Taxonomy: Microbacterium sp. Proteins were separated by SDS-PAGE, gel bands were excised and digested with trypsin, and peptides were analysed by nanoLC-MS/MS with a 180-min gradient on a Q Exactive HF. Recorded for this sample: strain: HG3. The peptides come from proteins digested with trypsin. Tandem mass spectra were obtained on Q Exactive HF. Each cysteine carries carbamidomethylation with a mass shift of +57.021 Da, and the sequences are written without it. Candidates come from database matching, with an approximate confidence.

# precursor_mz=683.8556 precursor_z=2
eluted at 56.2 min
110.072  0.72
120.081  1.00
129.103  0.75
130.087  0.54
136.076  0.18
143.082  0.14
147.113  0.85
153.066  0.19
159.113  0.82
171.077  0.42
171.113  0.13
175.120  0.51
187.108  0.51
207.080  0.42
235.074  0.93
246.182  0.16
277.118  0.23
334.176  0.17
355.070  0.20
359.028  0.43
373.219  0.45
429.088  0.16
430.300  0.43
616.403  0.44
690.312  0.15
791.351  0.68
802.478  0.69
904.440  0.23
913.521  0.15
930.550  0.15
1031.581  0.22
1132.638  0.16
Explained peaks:
147.11 y1
246.18 y2
430.30 y4
616.40 y6
802.48 y7
930.55 y8
1031.58 y9
1132.64 y10
235.07 b2
129.10 y1-H2O
130.09 y1-NH3
913.52 y8-NH3
171.08 b2-CH4SO
207.08 a2
Candidate: M(+15.99)STTQWSVALVK
Confidence in the match: 99%
Modifications: oxidation on M1
Elemental formula: C60H99N15O19S
Calculated monoisotopic mass: 1365.6962 Da
Explained intensity: 48%
Cleavages seen: 8 of 11
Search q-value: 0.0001
Precursor neutral mass: 1365.697 Da
Probable co-eluting peptide: SVFELTDSDPTR (2+, m/z 683.83): y1 175.12, b2 187.11, b3 334.18, y3 373.22, y7 791.35, y8 904.44